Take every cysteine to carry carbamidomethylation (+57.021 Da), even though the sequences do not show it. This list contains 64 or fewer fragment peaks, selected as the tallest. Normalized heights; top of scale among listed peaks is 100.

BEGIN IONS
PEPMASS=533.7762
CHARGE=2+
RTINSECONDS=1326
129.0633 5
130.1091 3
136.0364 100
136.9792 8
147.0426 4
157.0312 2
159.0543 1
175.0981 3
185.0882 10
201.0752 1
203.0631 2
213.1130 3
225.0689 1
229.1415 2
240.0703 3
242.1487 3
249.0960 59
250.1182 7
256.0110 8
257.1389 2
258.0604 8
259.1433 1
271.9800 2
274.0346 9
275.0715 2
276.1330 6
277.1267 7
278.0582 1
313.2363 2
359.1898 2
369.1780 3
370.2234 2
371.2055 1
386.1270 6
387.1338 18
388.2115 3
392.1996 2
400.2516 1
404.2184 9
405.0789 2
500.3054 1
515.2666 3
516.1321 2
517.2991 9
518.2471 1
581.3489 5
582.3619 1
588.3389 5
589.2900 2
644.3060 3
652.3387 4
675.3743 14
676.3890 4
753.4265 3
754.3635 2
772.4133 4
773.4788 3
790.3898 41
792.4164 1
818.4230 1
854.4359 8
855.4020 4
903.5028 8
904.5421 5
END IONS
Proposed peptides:
* YLDSALQEK, probability 0.99
PTMs: none
Precursor mass error: +3.4 ppm
Explained intensity: 20%
Backbone bonds with an ion: 6 of 8
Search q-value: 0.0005
Protein's organism: Sus scrofa
Observed mass: 1065.538 Da
Residues whose order the peaks leave open: Q7-K9
Peak annotations:
404.2184,y3 +QEK
517.2991,y4 +L
588.3389,y5 +A
675.3743,y6 +S
790.3898,y7 +D
903.5028,y8 +L
259.1433,b2-H2O
676.3890,y6+i

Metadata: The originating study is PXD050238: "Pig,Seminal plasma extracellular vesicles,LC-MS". This sample is of Sus scrofa domesticus origin. Sample details: strain: Yorkshire; material: seminal plasma extracellular vesicles; extract: ultracentrifugation-isolated vesicles, urea lysis, FASP trypsin digest. Proteins were digested with trypsin. Mass spectrometer: Orbitrap Fusion. Fragmentation method: HCD.